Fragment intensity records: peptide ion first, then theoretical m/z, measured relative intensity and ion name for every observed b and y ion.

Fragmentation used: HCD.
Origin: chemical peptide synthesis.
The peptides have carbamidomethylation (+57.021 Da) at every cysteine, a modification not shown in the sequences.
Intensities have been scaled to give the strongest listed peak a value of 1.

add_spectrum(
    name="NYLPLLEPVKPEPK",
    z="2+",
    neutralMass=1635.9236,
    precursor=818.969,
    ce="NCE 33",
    ms2=[(147.113, 0.04, "y1"), (244.166, 0.21, "y2"), (278.114, 0.54, "b2"), (391.198, 0.47, "b3"), (397.742, 0.02, "y7(2+)"), (470.261, 0.19, "y4"), (488.250, 0.03, "b4"), (518.805, 0.03, "y9(2+)"), (575.348, 0.01, "y10(2+)"), (598.356, 0.06, "y5"), (623.874, 0.25, "y11(2+)"), (680.416, 0.05, "y12(2+)"), (794.477, 0.49, "y7"), (923.520, 0.17, "y8"), (940.514, 0.04, "b8"), (1036.604, 0.21, "y9"), (1149.688, 0.06, "y10"), (1246.741, 1.00, "y11"), (1359.825, 0.05, "y12")]
)

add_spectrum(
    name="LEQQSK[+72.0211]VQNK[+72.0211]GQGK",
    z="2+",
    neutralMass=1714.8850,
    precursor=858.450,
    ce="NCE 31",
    ms2=[(147.113, 0.20, "y1"), (204.134, 0.83, "y2"), (243.134, 0.27, "b2"), (332.193, 0.06, "y3"), (371.193, 0.80, "b3"), (389.214, 0.43, "y4"), (416.220, 0.06, "y7(2+)"), (499.251, 0.13, "b4"), (589.330, 0.19, "y5"), (673.357, 0.11, "y11(2+)"), (703.373, 1.00, "y6"), (737.386, 0.08, "y12(2+)"), (786.399, 0.11, "b6"), (831.432, 0.56, "y7"), (885.468, 0.05, "b7"), (930.500, 0.58, "y8"), (1013.526, 0.07, "b8"), (1130.616, 0.63, "y9"), (1217.648, 0.88, "y10"), (1345.707, 0.40, "y11")]
)

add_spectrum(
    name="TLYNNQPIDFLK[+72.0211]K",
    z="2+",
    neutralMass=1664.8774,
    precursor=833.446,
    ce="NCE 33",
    ms2=[(147.113, 0.17, "y1"), (215.139, 0.32, "b2"), (347.229, 0.34, "y2"), (378.202, 0.06, "b3"), (460.313, 0.16, "y3"), (466.776, 0.01, "y7(2+)"), (492.245, 0.02, "b4"), (606.288, 0.05, "b5"), (607.381, 0.19, "y4"), (722.408, 0.24, "y5"), (734.347, 0.06, "b6"), (835.492, 0.05, "y6"), (932.545, 1.00, "y7"), (1060.604, 0.04, "y8"), (1174.647, 0.11, "y9"), (1288.690, 0.14, "y10"), (1451.753, 0.08, "y11")]
)

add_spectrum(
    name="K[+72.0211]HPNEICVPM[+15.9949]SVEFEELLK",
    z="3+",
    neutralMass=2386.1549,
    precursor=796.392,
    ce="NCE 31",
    ms2=[(147.113, 0.22, "y1"), (187.144, 0.13, "y3(2+)"), (260.197, 0.14, "y2"), (316.187, 0.01, "y5(2+)"), (338.182, 0.48, "b2"), (373.281, 0.11, "y3"), (396.206, 0.05, "b6(2+)"), (502.324, 0.02, "y4"), (525.755, 0.01, "b8(2+)"), (549.278, 0.04, "b4"), (631.366, 0.13, "y5"), (647.800, 0.02, "b10(2+)"), (669.336, 1.00, "y11(2+)"), (678.321, 0.38, "b5"), (791.405, 0.54, "b6"), (798.886, 0.02, "y13(2+)"), (907.477, 0.18, "y7"), (1006.546, 0.23, "y8"), (1093.578, 0.19, "y9"), (1240.613, 0.14, "y10"), (1337.666, 0.36, "y11")]
)

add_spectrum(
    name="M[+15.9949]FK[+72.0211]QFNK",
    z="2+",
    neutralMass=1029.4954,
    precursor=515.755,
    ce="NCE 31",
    ms2=[(147.113, 0.94, "y1"), (261.156, 0.74, "y2"), (268.645, 0.01, "y4(2+)"), (295.111, 0.21, "b2"), (312.147, 0.16, "b4(2+)"), (368.703, 0.12, "y5(2+)"), (408.224, 0.60, "y3"), (442.237, 0.05, "y6(2+)"), (442.702, 0.01, "b6(2+)"), (495.227, 0.47, "b3"), (536.283, 0.51, "y4"), (623.286, 0.15, "b4"), (736.399, 1.00, "y5"), (883.467, 0.40, "y6"), (884.397, 0.01, "b6")]
)

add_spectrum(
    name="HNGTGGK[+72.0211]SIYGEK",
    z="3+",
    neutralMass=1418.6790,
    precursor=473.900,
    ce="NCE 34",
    ms2=[(147.113, 0.24, "y1"), (248.624, 0.02, "y4(2+)"), (252.109, 0.46, "b2"), (276.155, 0.10, "y2"), (305.166, 0.01, "y5(2+)"), (309.131, 0.07, "b3"), (333.177, 0.58, "y3"), (362.672, 0.03, "b7(2+)"), (406.188, 0.04, "b8(2+)"), (410.178, 0.08, "b4"), (448.740, 0.01, "y7(2+)"), (467.200, 0.10, "b5"), (496.240, 1.00, "y4"), (524.221, 0.24, "b6"), (609.324, 0.24, "y5"), (696.356, 0.79, "y6"), (724.337, 0.14, "b7"), (811.369, 0.09, "b8"), (896.472, 0.03, "y7"), (924.453, 0.02, "b9"), (953.494, 0.01, "y8"), (1010.515, 0.01, "y9")]
)

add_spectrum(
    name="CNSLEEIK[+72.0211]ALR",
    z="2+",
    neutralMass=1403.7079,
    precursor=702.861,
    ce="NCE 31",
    ms2=[(175.119, 0.40, "y1"), (288.203, 0.15, "y2"), (336.724, 0.01, "y5(2+)"), (359.240, 0.30, "y3"), (475.197, 0.01, "b4"), (559.356, 0.46, "y4"), (615.805, 0.05, "b10(2+)"), (672.440, 0.30, "y5"), (801.483, 0.56, "y6"), (846.366, 0.01, "b7"), (930.525, 1.00, "y7"), (1043.609, 0.43, "y8"), (1046.482, 0.01, "b8"), (1130.642, 0.59, "y9"), (1244.684, 0.04, "y10")]
)

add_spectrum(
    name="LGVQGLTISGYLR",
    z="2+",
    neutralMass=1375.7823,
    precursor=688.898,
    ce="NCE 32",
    ms2=[(171.113, 0.25, "b2"), (175.119, 0.69, "y1"), (270.181, 0.22, "b3"), (288.203, 0.21, "y2"), (398.240, 0.06, "b4"), (451.266, 0.11, "y3"), (455.261, 0.15, "b5"), (508.288, 0.19, "y4"), (568.345, 0.11, "b6"), (595.320, 0.99, "y5"), (669.393, 0.01, "b7"), (708.404, 0.35, "y6"), (809.452, 1.00, "y7"), (922.536, 0.09, "y8"), (979.557, 0.96, "y9"), (1089.594, 0.11, "b11"), (1107.616, 0.51, "y10")]
)

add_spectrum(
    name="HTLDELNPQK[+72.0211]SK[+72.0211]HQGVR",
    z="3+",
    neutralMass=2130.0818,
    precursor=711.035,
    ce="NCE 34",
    ms2=[(175.119, 0.34, "y1"), (239.114, 0.57, "b2"), (298.667, 0.08, "y5(2+)"), (331.209, 0.29, "y3"), (398.725, 0.04, "y6(2+)"), (442.241, 0.13, "y7(2+)"), (459.267, 0.37, "y4"), (460.727, 0.05, "b8(2+)"), (467.225, 0.17, "b4"), (542.299, 0.10, "y8(2+)"), (596.267, 0.27, "b5"), (596.326, 0.43, "y5"), (606.328, 0.10, "y9(2+)"), (624.815, 0.04, "b10(2+)"), (654.855, 0.95, "y10(2+)"), (709.352, 0.21, "b6"), (711.876, 0.11, "y11(2+)"), (796.442, 0.25, "y6"), (823.394, 0.51, "b7"), (832.939, 0.05, "y13(2+)"), (883.474, 1.00, "y7"), (890.453, 0.11, "y14(2+)"), (946.995, 0.07, "y15(2+)"), (997.519, 0.14, "y16(2+)"), (1048.506, 0.14, "b9"), (1083.591, 0.82, "y8"), (1211.649, 0.21, "y9"), (1308.702, 0.64, "y10"), (1422.745, 0.19, "y11")]
)

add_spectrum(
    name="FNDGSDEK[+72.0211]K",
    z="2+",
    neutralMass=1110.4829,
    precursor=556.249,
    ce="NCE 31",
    ms2=[(147.113, 0.29, "y1"), (262.119, 0.53, "b2"), (296.153, 0.01, "y4(2+)"), (339.669, 0.01, "y5(2+)"), (347.229, 0.39, "y2"), (377.146, 0.16, "b3"), (425.693, 0.01, "y7(2+)"), (434.167, 0.02, "b4"), (476.271, 0.16, "y3"), (482.715, 0.01, "y8(2+)"), (521.199, 0.03, "b5"), (591.298, 0.25, "y4"), (636.226, 0.01, "b6"), (678.330, 0.31, "y5"), (735.352, 0.59, "y6"), (765.269, 0.01, "b7"), (850.379, 1.00, "y7"), (964.422, 0.44, "y8")]
)

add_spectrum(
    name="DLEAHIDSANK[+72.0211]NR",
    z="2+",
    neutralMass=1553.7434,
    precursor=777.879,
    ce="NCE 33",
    ms2=[(175.119, 0.13, "y1"), (229.118, 0.27, "b2"), (289.162, 0.05, "y2"), (358.161, 0.22, "b3"), (429.198, 0.06, "b4"), (489.278, 0.05, "y3"), (495.254, 0.01, "y8(2+)"), (563.784, 0.48, "y9(2+)"), (566.257, 0.38, "b5"), (599.302, 0.18, "y10(2+)"), (603.321, 0.09, "y4"), (663.823, 0.11, "y11(2+)"), (674.358, 0.09, "y5"), (679.341, 0.13, "b6"), (720.365, 0.10, "y12(2+)"), (761.390, 0.44, "y6"), (794.368, 0.07, "b7"), (876.417, 1.00, "y7"), (881.400, 0.02, "b8"), (952.437, 0.03, "b9"), (989.501, 0.86, "y8"), (1066.480, 0.02, "b10"), (1126.560, 0.42, "y9"), (1197.597, 0.16, "y10"), (1266.596, 0.02, "b11"), (1326.640, 0.04, "y11"), (1380.639, 0.02, "b12")]
)

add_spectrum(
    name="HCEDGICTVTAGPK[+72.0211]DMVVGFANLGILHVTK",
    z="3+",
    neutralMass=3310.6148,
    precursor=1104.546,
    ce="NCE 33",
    ms2=[(147.113, 0.66, "y1"), (484.288, 1.00, "y4"), (597.372, 0.50, "y5"), (599.188, 0.62, "b5"), (767.477, 0.85, "y7"), (994.604, 0.71, "y9"), (1269.731, 0.98, "y12"), (1368.800, 0.99, "y13")]
)

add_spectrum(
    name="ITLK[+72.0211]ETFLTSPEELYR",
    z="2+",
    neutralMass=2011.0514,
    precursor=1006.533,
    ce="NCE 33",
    ms2=[(175.119, 0.47, "y1"), (215.139, 0.32, "b2"), (338.182, 0.12, "y2"), (451.266, 0.27, "y3"), (528.339, 0.11, "b4"), (580.309, 0.17, "y4"), (657.382, 0.05, "b5"), (806.404, 0.46, "y6"), (893.436, 0.64, "y7"), (905.498, 0.05, "b7"), (994.484, 1.00, "y8"), (1107.568, 0.89, "y9"), (1254.636, 0.56, "y10"), (1355.684, 0.78, "y11"), (1484.727, 0.71, "y12"), (1684.843, 0.20, "y13")]
)